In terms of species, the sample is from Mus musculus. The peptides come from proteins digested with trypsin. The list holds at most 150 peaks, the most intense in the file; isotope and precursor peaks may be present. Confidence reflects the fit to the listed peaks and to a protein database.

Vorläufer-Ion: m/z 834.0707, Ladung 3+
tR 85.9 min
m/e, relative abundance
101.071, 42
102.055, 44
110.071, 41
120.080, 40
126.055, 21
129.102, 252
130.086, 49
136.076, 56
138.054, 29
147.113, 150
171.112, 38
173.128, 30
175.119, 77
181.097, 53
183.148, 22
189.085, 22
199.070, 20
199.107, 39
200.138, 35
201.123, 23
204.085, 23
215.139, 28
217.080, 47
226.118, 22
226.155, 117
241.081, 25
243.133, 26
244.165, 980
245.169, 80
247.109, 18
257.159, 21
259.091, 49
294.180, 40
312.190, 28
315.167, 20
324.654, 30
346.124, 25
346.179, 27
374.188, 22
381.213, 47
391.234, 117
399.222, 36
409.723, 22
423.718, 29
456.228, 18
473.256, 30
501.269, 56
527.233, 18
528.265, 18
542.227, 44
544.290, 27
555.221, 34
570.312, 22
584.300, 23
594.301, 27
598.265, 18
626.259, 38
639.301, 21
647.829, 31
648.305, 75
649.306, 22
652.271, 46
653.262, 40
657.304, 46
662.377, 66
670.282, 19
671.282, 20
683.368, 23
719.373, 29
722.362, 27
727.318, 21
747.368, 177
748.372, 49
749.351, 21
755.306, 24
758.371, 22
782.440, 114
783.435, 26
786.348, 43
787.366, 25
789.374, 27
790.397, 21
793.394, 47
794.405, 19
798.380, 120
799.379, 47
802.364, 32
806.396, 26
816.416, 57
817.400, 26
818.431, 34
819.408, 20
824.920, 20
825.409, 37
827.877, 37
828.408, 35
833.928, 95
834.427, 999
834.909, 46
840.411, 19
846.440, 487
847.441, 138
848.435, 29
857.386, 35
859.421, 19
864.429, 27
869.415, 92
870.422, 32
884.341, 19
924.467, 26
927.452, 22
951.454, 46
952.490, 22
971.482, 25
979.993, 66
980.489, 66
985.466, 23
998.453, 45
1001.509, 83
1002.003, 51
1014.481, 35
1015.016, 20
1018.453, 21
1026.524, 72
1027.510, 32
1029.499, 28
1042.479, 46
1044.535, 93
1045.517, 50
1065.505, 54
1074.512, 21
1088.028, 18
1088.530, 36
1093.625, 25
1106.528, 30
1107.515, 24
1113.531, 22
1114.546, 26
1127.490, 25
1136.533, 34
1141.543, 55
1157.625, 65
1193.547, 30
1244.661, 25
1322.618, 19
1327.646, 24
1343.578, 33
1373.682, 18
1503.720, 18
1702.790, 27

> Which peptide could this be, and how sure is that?
KGESVM[Oxidation]VVPTLSEEEAKQC[Trioxidation]FPK - strong, 90%

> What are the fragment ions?
147.113 is y1, 244.165 is y2, 391.234 is y3, 542.227 is y4, 670.282 is y5, 798.380 is y6, 869.415 is y7, 998.453 is y8, 1127.490 is y9, 1343.578 is y11, 827.877 is y14^2+, 315.167 is b3, 501.269 is b5, 648.305 is b6, 324.654 is b6^2+, 747.368 is b7, 374.188 is b7^2+, 846.440 is b8, 423.718 is b8^2+, 1044.535 is b10, 1157.625 is b11, 1244.661 is b12, 1373.682 is b13, 1702.790 is b16, 979.993 is b18^2+, 129.102 is y1-H2O, 130.086 is y1-NH3, 226.155 is y2-H2O, 653.262 is y5-NH3, 584.300 is b6-CH4SO, 683.368 is b7-CH4SO, 782.440 is b8-CH4SO, 1026.524 is b10-H2O, 1027.510 is b10-NH3, 1093.625 is b11-CH4SO, 570.312 is b11-H2O^2+, 971.482 is b18-NH3^2+, 719.373 is a7, 828.408 is p-NH3^3+, 171.112 is internal PT-CO, 173.128 is internal LS-CO, 181.097 is internal PT-H2O, 189.085 is internal ES-CO, 199.070 is internal ES-H2O, 199.107 is internal PT, 200.138 is internal AK, 201.123 is internal LS, 215.139 is internal TL, 217.080 is internal ES, 241.081 is internal EE-H2O, 247.109 is internal VM[Oxidation], 257.159 is internal KQ, 259.091 is internal EE, 294.180 is internal PTL-H2O, 312.190 is internal PTL, 346.124 is internal SEE, 346.179 is internal VM[Oxidation]V, 399.222 is internal PTLS, 528.265 is internal PTLSE, 555.221 is internal KQC[Trioxidation]F, 657.304 is internal PTLSEE, 101.071 is Imm-Q, 102.055 is Imm-E, 120.080 is Imm-F, 245.169 is y2 13C, 649.306 is b6 13C, 748.372 is b7 13C, 799.379 is y6 13C, 847.441 is b8 13C, 870.422 is y7 13C, 980.489 is b18^2+ 13C

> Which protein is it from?
Peroxiredoxin-6 (Prdx6, O08709), residues 183 to 204.

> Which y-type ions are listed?
y1, y2, y3, y4, y5, y6, y7, y8, y9, y11 and y14.